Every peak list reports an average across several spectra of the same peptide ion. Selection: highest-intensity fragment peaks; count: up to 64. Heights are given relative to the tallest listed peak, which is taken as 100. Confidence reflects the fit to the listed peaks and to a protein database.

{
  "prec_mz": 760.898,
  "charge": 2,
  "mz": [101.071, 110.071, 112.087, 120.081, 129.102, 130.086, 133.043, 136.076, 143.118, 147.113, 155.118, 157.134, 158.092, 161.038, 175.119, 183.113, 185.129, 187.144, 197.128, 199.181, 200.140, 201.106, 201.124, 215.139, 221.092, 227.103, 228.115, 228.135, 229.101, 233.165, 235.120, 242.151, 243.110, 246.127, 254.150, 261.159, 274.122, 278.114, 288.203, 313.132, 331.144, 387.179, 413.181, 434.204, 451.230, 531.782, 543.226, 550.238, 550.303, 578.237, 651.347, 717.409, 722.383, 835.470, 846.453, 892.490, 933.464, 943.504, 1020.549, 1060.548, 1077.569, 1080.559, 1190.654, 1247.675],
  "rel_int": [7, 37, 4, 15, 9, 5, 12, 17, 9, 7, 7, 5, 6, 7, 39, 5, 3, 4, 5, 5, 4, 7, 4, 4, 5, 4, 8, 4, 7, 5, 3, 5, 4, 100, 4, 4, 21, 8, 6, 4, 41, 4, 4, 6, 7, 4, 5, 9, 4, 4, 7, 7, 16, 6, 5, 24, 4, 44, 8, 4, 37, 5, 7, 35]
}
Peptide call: C[+57.0215]IGLGQGIATVFER
Confidence: high
Lower-ranked matches: nothing close
Modifications: carbamidomethylation on C1 | Bond coverage: 11 of 13 | Protein: 3-ketoacyl-CoA thiolase FadA (fadA, P21151) | Position in protein: 373-386 | Stretches of unproven order: C1-I2, F12-E13
Peak assignments: 246.127 a2; 331.144 b3; 175.119 y1; 1077.569 y10; 1247.675 y12; 892.490 y8; 274.122 b2; 722.383 y6; 120.081 imm(F); 133.043 a1; 1020.549 y9; 1190.654 y11; 651.347 y5; 101.071 imm(Q); 451.230 y3; 434.204 y3-NH3; 835.470 y7; 158.092 y1-NH3; 183.113 int. TV-H2O; 157.134 int. IA-CO; 242.151 int. GIA; 313.132 b3-H2O; 228.135 int. GLG; 201.124 int. TV; 1060.548 y10-NH3; 550.303 y4; 112.087 imm(R-NH3); 243.110 int. GQG; 185.129 int. IA

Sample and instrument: The sample was sourced from Escherichia coli. Frag. method: HCD.